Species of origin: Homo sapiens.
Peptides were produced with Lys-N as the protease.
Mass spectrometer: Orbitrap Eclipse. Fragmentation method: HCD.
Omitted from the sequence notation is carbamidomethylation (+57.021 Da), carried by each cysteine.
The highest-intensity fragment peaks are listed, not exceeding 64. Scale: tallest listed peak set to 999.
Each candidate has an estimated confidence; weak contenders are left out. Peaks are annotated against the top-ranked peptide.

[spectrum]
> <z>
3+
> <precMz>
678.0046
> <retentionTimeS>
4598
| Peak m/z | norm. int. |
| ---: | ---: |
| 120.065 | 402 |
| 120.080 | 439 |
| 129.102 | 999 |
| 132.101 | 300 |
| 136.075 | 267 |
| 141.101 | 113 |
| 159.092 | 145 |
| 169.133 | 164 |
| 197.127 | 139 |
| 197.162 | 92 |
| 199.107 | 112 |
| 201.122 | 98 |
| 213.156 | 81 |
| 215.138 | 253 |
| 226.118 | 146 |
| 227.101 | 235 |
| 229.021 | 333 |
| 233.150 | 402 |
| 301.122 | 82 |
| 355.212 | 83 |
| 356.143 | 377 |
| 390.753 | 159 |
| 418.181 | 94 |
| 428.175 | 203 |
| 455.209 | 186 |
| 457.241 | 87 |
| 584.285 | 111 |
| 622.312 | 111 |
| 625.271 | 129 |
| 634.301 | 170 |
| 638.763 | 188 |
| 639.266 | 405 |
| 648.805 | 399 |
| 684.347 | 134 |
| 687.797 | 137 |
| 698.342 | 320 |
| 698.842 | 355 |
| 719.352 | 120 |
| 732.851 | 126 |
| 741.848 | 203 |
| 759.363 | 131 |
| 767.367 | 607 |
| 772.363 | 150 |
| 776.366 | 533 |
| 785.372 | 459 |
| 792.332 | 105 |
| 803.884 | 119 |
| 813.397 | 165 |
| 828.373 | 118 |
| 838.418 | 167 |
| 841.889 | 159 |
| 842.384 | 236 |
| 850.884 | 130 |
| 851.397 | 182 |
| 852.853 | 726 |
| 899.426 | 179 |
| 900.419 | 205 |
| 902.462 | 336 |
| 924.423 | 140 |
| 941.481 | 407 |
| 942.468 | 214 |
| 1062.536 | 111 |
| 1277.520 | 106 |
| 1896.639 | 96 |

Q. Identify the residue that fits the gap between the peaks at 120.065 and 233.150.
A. The distance between the peaks is 113.085, which fits the residue mass of leucine or isoleucine (L/I), 113.084.

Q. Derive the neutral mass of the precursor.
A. Using (m/z − 1.00728) × 3, the mass is 2030.992 Da.

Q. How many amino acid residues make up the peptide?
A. 18 residues.

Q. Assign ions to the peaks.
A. 120.065 (y1), 233.150 (y2), 941.481 (b8), 584.285 (b10 2+), 648.805 (b11 2+), 698.342 (b12 2+), 741.848 (b13 2+), 785.372 (b14 2+), 850.884 (b15 2+), 900.419 (b16 2+), 215.138 (y2-H2O), 732.851 (b13-H2O 2+), 776.366 (b14-H2O 2+), 841.889 (b15-H2O 2+), 842.384 (b15-NH3 2+), 356.143 (int. PEE), 455.209 (int. PEEV), 120.080 (imm(F)), 136.075 (imm(Y)), 698.842 (b12 2+ iso1)

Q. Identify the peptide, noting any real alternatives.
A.
#1 KGETKSFYPEEVSSMVLT, 99%

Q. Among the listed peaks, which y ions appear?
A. y1 and y2.

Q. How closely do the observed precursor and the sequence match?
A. The calculated m/z comes out at 678.0030, for an error of +2.4 ppm.